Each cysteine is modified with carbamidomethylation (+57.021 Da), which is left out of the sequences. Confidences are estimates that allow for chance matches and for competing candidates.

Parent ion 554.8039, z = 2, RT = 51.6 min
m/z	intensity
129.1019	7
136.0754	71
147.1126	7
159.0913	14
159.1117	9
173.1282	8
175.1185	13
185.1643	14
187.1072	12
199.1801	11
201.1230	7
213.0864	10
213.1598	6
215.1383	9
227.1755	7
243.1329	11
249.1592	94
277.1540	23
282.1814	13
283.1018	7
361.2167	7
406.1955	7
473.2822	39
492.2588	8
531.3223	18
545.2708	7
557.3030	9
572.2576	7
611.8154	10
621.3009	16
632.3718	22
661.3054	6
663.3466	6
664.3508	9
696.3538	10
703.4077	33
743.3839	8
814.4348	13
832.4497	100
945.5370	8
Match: YIEATGIVSR - 99%
Mods: none; Theoretical neutral mass: 1107.5924 Da; Precursor mass error: +0.7 ppm; Share of listed intensity explained: 68%; Bond coverage: 7 of 9; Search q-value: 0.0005; Protein: Mitochondrial import inner membrane translocase subunit (AXG93_3384s1930, A0A176WEP5); Species: Marchantia polymorpha
Matched peaks: 136.0754 (immonium Y); 159.1117 (int. VS-CO); 175.1185 (y1); 185.1643 (int. IV-CO); 187.1072 (int. VS); 213.1598 (int. IV); 215.1383 (int. IE-CO); 243.1329 (int. IE); 249.1592 (a2); 277.1540 (b2); 361.2167 (y3); 406.1955 (b3); 531.3223 (y5); 632.3718 (y6); 703.4077 (y7); 814.4348 (y8-H2O); 832.4497 (y8); 945.5370 (y9)

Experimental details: Sample species: Marchantia polymorpha. The sample: run type: fraction series; material: thallus with rhizoids; pooled conditions: Tak-1, Tak-2, Mpfer-1, Mpmri-1; extract: strong cation exchange fractionation; fraction: SCX fraction 5. The protein sample was treated with trypsin for digestion. How were the spectra acquired? On Q Exactive Plus, using HCD.